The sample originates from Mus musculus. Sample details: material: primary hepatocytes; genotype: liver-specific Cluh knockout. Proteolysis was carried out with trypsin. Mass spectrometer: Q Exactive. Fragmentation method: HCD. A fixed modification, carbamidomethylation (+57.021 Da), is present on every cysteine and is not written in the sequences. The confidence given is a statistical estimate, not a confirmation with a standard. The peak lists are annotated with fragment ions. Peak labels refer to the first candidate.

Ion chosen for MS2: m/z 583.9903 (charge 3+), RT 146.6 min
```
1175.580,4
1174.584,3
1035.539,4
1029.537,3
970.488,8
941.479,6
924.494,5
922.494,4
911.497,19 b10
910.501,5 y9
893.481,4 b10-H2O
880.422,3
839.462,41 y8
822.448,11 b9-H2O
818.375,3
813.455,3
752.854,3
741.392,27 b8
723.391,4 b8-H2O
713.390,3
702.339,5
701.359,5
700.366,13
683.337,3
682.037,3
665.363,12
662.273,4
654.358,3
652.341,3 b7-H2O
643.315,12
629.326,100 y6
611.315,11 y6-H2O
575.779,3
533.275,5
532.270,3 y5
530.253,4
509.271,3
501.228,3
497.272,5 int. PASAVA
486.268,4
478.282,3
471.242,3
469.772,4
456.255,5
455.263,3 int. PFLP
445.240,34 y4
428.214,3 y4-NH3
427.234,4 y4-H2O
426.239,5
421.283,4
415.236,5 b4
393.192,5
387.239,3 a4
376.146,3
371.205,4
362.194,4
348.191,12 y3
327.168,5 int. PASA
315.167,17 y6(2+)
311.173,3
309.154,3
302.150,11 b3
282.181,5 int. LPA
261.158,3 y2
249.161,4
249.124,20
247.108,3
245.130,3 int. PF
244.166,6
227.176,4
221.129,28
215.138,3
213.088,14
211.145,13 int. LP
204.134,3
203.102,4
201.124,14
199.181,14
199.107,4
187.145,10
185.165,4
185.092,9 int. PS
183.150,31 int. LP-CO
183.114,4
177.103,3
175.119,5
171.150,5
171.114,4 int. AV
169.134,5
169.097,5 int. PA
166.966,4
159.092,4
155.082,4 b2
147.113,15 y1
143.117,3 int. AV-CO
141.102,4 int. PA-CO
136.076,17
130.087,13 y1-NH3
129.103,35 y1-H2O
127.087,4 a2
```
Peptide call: GPFLPASAVAPIPSPSNK
Probability: 99%
Lower-ranked matches: nothing close
Elemental formula: C81H128N20O23
Error: +1.7 ppm
Intensity explained: 57%
Cleavages seen: 12 of 17
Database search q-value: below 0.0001
Protein match: FAST kinase domain-containing protein 4 (Tbrg4, Q91YM4)
Residues: 469-486
Observed mass: 1748.949 Da
Stretches of unproven order: G1-P2, P5-A8, P11-I12